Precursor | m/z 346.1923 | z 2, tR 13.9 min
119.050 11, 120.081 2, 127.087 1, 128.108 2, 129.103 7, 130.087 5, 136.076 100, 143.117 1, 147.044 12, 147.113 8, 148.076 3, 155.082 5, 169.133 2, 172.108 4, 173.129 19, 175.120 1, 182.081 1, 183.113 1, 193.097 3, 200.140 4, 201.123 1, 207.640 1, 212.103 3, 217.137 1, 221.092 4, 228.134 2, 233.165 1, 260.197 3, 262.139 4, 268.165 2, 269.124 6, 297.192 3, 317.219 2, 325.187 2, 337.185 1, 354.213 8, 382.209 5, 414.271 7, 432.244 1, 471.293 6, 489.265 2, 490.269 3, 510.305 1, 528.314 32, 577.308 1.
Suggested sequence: YGGPGLK
Chance of being right: 0.99
Other candidates: n/a
Formula: C32H50N8O9; Matched intensity: 67%; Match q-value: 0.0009; Residues the ladder does not order: none
Ion assignments: 136.076 Imm-Y, 528.314 y6, 147.113 y1, 414.271 y4, 129.103 y1-H2O, 269.124 int GGPG, 471.293 y5, 130.087 y1-NH3, 155.082 int GP, 221.092 b2, 212.103 int GGP, 193.097 a2, 260.197 y2, 317.219 y3, 268.165 int PGL, 325.187 int GPGL, 207.640 y4(2+), 337.185 prec-H2O(2+), 127.087 int GP-CO

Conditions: Cleavage enzyme: trypsin. MS2 spectra: HCD, acquired on Q Exactive HF.